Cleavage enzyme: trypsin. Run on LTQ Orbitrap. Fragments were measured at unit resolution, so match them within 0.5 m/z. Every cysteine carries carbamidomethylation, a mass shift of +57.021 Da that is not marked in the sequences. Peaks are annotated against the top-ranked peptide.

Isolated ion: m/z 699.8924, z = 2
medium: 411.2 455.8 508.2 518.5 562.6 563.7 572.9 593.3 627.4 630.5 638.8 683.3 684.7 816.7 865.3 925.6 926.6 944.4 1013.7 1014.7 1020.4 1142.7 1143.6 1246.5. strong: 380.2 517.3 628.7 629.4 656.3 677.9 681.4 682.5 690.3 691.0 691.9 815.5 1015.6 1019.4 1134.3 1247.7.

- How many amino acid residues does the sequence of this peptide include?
  The peptide is 13 residues long.

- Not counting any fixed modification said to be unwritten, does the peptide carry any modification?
  Yes, a heavy SILAC label on K13.

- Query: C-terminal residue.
  The residue is lysine (K).

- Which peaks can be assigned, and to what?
  380.2: y3+ +NIK[Label:13C(6)], 517.3: y4+ +H, 815.5: y7+ +NAL, 1014.7: y9+ +AQ, 508.2: y9++, 1143.6: y10+ +E, 628.7: y11++ +L, 1019.4: b10+, 1246.5: b12+ +NI, 865.3: b9-NH3+, 691.0: precursor-H2O++, 518.5: y4+ M+1, 816.7: y7+ M+1, 1020.4: b10+ M+1

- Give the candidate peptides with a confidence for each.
  AALEAQNALHNIK[Label:13C(6)]
Confidence: secure
Could also be: nothing close

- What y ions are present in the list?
  y3, y4, y7, y9, y10 and y11.

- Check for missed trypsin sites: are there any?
  None.

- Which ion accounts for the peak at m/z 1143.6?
  The ion observed at m/z 1143.6 is y10+. It represents the last 10 residues (EAQNALHNIK), charge 1+.

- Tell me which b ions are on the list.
  b10 and b12.